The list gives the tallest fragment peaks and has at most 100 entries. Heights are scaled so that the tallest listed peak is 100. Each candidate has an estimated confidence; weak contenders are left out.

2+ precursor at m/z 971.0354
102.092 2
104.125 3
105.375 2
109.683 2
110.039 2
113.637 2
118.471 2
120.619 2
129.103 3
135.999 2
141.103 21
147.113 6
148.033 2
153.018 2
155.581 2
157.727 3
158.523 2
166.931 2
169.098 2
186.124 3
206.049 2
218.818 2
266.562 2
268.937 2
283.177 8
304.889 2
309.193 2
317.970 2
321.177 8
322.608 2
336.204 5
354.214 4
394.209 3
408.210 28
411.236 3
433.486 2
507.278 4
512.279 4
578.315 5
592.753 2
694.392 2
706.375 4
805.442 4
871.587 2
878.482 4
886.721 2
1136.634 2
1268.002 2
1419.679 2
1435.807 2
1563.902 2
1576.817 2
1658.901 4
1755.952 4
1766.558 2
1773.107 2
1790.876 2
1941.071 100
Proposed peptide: K(cam)PAGPSVSELIVQAVSSSK (60%); alternatively (cam)-KPAGPSVSELIVQAVSSSK (30%)
Protein: Histone H1.1 (H1-1, P43275) | Position in protein: 36-54
Labelled peaks for the leading candidate: y1 = 147.113, y3 = 321.177, y4 = 408.210, y5 = 507.278, y6 = 578.315, y7 = 706.375, y8 = 805.442, y17 = 1658.901, y18 = 1755.952, y18++ = 878.482, b2 = 283.177, b3 = 354.214, b4 = 411.236, b7 = 694.392, b10++ = 512.279, b11 = 1136.634, y1-H2O = 129.103, b3-H2O = 336.204, b4-NH3 = 394.209, precursor = 1941.071

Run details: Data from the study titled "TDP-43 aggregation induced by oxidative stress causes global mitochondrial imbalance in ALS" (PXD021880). Sample: Mus musculus. Cleavage enzyme: trypsin. Note that the instrument was Q Exactive HF. Where isotope peaks gave a fragment's charge, it was converted to its singly charged m/z.